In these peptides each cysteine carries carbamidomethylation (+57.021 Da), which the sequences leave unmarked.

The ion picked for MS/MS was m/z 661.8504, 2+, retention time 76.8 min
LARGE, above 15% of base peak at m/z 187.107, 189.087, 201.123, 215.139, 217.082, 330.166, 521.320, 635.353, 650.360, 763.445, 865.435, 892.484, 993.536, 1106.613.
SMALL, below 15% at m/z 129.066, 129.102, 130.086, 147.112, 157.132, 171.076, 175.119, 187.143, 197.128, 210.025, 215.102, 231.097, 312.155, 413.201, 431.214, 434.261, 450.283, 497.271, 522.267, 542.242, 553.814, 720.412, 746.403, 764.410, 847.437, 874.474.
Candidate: unassigned
Precursor neutral mass: 1321.686 Da

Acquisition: enzyme=trypsin. Which instrument and fragmentation? Q Exactive and HCD.